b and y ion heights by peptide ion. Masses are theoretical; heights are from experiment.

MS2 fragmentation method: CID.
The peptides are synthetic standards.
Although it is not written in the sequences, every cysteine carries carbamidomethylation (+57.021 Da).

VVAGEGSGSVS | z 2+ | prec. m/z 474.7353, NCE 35
199.144	110	b2
205.118	50	y2
270.181	70	b3
292.150	20	y3
327.203	20	b4
349.172	90	y4
436.204	120	y5
456.245	999	b5
493.225	809	y6
513.267	20	b6
600.299	100	b7
622.268	50	y7
657.320	30	b8
679.289	170	y8
744.352	140	b9
750.326	90	y9
843.421	869	b10

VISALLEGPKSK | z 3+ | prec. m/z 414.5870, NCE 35
213.160	190	b2
258.661	30	y5^2
300.192	10	b3
436.266	30	y8^2
471.785	30	y9^2
515.301	559	y10^2
516.314	999	y5
571.843	60	y11^2

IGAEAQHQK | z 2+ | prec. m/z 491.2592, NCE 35
147.113	40	y1
171.113	120	b2
242.150	100	b3
275.171	160	y2
306.167	20	y5^2
371.193	210	b4
406.206	649	y7^2
412.230	460	y3
418.206	30	b8^2
434.717	999	y8^2
442.230	90	b5
540.289	150	y4
570.288	80	b6
611.326	460	y5
707.347	340	b7
740.369	230	y6
811.406	140	y7
835.406	160	b8
868.427	200	y8

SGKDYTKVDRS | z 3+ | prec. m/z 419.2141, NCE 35
145.061	30	b2
238.627	70	y4^2
262.151	140	y2
273.156	60	b3
302.674	260	y5^2
326.650	30	b6^2
353.198	100	y6^2
377.178	450	y3
388.183	549	b4
390.698	639	b7^2
434.730	739	y7^2
440.232	130	b8^2
476.246	999	y4
492.243	529	y8^2
497.746	90	b9^2
551.246	90	b5
556.291	380	y9^2
575.796	60	b10^2
584.801	519	y10^2
604.341	190	y5
652.294	280	b6
705.389	30	y6
780.389	60	b7

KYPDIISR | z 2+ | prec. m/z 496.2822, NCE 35
292.166	160	b2
350.703	80	y6^2
375.235	20	y3
432.235	250	y7^2
488.319	280	y4
504.245	20	b4
603.346	30	y5
700.399	999	y6
863.462	270	y7

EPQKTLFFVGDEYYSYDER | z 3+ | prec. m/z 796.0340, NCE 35
292.656	10	b5^2
304.162	120	y2
416.677	30	y6^2
419.188	140	y3
483.256	20	b4
496.266	20	b8^2
498.209	60	y7^2
545.800	30	b9^2
562.730	20	y8^2
574.311	20	b10^2
582.252	330	y4
584.304	20	b5
620.244	60	y9^2
631.824	60	b11^2
648.754	160	y10^2
669.284	889	y5
696.346	150	b12^2
697.388	90	b6
698.289	340	y11^2
771.823	430	y12^2
777.877	430	b13^2
832.347	999	y6
844.456	40	b7
845.357	270	y13^2
859.409	210	b14^2
901.899	40	y14^2
902.925	90	b15^2
952.423	40	y15^2
984.457	60	b16^2
991.525	60	b8
995.411	480	y7
1016.470	60	y16^2
1041.970	150	b17^2
1080.500	10	y17^2
1090.593	80	b9
1106.491	70	b18^2
1124.453	120	y8
1129.026	20	y18^2
1147.615	40	b10
1239.480	120	y9
1296.501	400	y10
1391.684	10	b12
1395.570	50	y11

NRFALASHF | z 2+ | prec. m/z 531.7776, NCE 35
166.086	141	y1
231.111	22	y4^2
271.151	43	b2
303.145	304	y2
337.193	11	b6^2
380.709	33	b7^2
390.177	228	y3
396.706	33	y7^2
418.220	87	b3
449.238	999	b8^2
461.214	174	y4
474.756	33	y8^2
489.257	98	b4
574.298	87	y5
602.341	228	b5
645.336	65	y6
673.378	532	b6
760.410	945	b7
792.404	195	y7
897.469	109	b8

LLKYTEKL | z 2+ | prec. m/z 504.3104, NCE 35
227.175	230	b2
260.197	130	y2
355.270	60	b3
374.716	10	b6^2
389.239	50	y3
391.226	789	y6^2
438.763	390	b7^2
447.768	999	y7^2
490.287	190	y4
518.334	120	b4
619.381	60	b5
653.350	659	y5
748.424	390	b6
781.445	969	y6
876.519	120	b7
894.529	110	y7

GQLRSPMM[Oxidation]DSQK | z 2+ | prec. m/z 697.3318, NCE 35
362.203	555	y3
455.272	222	b4
542.305	222	b5
560.250	111	b10^2
624.266	222	y5
770.398	222	b7
852.359	111	y7
917.433	222	b8
939.391	222	y8
1032.460	999	b9
1119.492	111	b10
1247.551	333	b11

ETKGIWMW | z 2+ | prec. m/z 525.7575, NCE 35
205.097	999	y1
208.611	40	b4^2
231.098	240	b2
265.153	30	b5^2
336.138	320	y2
358.192	60	b6^2
359.193	40	b3
410.712	170	y6^2
416.214	90	b4
423.713	679	b7^2
461.236	150	y7^2
635.301	30	y4
692.323	50	y5
715.377	90	b6
820.417	370	y6
846.418	679	b7
921.465	200	y7

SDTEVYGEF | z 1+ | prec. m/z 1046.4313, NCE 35
515.214	100	y4
532.225	100	b5
614.282	70	y5
695.288	260	b6
752.310	100	b7
844.372	20	y7
881.352	999	b8